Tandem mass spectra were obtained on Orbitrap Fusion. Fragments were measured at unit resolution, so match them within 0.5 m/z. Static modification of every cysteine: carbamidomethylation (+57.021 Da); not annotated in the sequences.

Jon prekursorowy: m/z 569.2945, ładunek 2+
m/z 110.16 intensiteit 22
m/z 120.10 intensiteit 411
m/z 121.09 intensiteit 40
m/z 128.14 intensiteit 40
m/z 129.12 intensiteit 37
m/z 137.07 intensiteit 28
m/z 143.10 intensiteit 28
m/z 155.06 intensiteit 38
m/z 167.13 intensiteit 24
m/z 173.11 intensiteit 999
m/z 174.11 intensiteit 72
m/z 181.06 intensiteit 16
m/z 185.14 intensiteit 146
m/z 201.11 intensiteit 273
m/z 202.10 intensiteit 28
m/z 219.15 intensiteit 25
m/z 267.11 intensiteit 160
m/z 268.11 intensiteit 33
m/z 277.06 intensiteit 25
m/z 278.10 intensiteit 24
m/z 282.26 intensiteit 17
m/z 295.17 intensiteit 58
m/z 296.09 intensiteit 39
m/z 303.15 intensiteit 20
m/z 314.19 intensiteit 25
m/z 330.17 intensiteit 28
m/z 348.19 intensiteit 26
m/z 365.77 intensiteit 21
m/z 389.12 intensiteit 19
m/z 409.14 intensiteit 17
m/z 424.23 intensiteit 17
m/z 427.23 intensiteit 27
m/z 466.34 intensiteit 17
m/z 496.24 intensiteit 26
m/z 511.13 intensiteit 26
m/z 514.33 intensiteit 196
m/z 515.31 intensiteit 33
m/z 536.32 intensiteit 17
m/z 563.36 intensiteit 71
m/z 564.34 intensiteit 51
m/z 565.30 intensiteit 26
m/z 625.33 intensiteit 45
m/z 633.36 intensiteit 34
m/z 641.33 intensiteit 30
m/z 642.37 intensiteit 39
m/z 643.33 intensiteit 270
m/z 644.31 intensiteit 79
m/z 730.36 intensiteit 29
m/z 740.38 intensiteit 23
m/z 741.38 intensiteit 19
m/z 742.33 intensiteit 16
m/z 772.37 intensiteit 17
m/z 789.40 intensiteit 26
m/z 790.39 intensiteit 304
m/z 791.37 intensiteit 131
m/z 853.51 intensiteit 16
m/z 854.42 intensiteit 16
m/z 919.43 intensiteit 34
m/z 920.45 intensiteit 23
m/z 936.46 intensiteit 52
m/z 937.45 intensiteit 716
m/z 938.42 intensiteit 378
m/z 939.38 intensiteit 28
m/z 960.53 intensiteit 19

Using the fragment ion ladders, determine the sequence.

The 2+ precursor ion, m/z 569.2945, has neutral mass 1136.574 Da.

Take water plus a proton (19.018) as the start and read the y series from the C-terminus:
y ion 185.14: +166.12 = a gap of unknown composition
y ion 314.19: +129.05 = E
y ion 427.23: +113.04 = L/I
y ion 514.33: +87.10 = S
y ion 643.33: +129.00 = E
y ion 790.39: +147.06 = F
y ion 937.45: +147.06 = F
What remains between the final y ion and the whole peptide (MH+)? 200.13 = a gap that could be A + E, or L/I + S, or T + V

b ions: N-terminus first, starting mass one proton (1.007):
b2 201.11: +200.10 = a gap that could be A + E, or L/I + S, or T + V
b3 348.19: +147.08 = F

Together the steps give [gap 200.10]FFESLE[gap 166.12], with each open stretch written as its mass. L stands for leucine or isoleucine, which have the same mass.

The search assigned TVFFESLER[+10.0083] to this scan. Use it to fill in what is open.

200.10 Da is TV, whose residues add up to 200.116.
166.12 Da is R[+10.0083], whose residues add up to 166.109.
Calculated mass 1136.574 Da; observed 1136.574 Da.

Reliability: 99%
Assignments:
immonium F	120.10
y1-H2O	167.13
a2	173.11
y1	185.14
b2	201.11
y2	314.19
b3-H2O	330.17
b3	348.19
y3	427.23
y4-H2O	496.24
y4	514.33
y4+i	515.31
y5-H2O	625.33
y5	643.33
y5+i	644.31
y6-H2O	772.37
y6	790.39
y6+i	791.37
y7-H2O	919.43
y7	937.45
y7+i	938.42